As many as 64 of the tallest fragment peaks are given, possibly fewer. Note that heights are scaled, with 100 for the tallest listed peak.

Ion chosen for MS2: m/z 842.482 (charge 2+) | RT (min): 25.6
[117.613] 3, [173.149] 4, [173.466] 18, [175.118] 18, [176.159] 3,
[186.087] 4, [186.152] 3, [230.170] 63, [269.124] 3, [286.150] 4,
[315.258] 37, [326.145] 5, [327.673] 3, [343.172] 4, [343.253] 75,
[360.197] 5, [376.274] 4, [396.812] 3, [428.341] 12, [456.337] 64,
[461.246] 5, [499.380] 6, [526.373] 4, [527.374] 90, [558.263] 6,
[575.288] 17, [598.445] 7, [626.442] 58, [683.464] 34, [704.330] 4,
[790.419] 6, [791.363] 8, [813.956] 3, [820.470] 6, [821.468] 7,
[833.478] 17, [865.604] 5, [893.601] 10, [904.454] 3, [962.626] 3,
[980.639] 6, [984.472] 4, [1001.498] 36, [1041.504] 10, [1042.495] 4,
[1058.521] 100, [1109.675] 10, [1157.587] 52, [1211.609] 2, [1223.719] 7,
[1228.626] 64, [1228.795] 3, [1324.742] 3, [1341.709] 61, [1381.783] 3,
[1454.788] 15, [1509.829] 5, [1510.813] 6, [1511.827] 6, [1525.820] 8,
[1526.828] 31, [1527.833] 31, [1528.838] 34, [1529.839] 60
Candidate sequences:
1) [TMT6plex]-LLAVGPLSENTGQR - 99%
Elemental formula: C70[13C]4H127N20[15N]O23
Calculated monoisotopic mass: 1682.9518 Da
Bond coverage: 13 of 13
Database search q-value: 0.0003
Protein: Pyruvate carboxylase (CTHT_0073000, G0SHQ5)
Protein's organism: Chaetomium thermophilum
What each peak is:
[117.613] 3 ?, [173.149] 4 ?, [173.466] 18 ?, [175.118] 18 y1, [176.159] 3 ?,
[186.087] 4 internal-GQ, [186.152] 3 ?, [230.170] 63 cleaved tag, [269.124] 3 ?, [286.150] 4 y2-NH3,
[315.258] 37 a1, [326.145] 5 ?, [327.673] 3 ?, [343.172] 4 y3-NH3, [343.253] 75 b1,
[360.197] 5 y3, [376.274] 4 ?, [396.812] 3 ?, [428.341] 12 a2, [456.337] 64 b2,
[461.246] 5 y4, [499.380] 6 a3, [526.373] 4 ?, [527.374] 90 b3, [558.263] 6 y5-NH3,
[575.288] 17 y5, [598.445] 7 a4, [626.442] 58 b4, [683.464] 34 b5, [704.330] 4 y6,
[790.419] 6 ?, [791.363] 8 y7, [813.956] 3 ?, [820.470] 6 ?, [821.468] 7 ?,
[833.478] 17 precursor-H2O 2+, [865.604] 5 a7, [893.601] 10 b7, [904.454] 3 y8, [962.626] 3 b8-H2O,
[980.639] 6 b8, [984.472] 4 y9-NH3, [1001.498] 36 y9, [1041.504] 10 ?, [1042.495] 4 ?,
[1058.521] 100 y10, [1109.675] 10 b9, [1157.587] 52 y11, [1211.609] 2 y12-NH3, [1223.719] 7 b10,
[1228.626] 64 y12, [1228.795] 3 ?, [1324.742] 3 ?, [1341.709] 61 y13, [1381.783] 3 b12,
[1454.788] 15 ?, [1509.829] 5 ?, [1510.813] 6 ?, [1511.827] 6 ?, [1525.820] 8 ?,
[1526.828] 31 ?, [1527.833] 31 ?, [1528.838] 34 ?, [1529.839] 60 ?

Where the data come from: Species of origin: Thermochaetoides thermophila. The sample: strain: CGMCC 3.17990; material: mycelium; medium: CCM medium; time: 3 days growth; temperature: 30, 50 and 55 °C mixed in one TMT set; fraction: 1. Protein digestion was performed with trypsin. The mass spectrometer used was Q Exactive Plus, with HCD as the fragmentation method.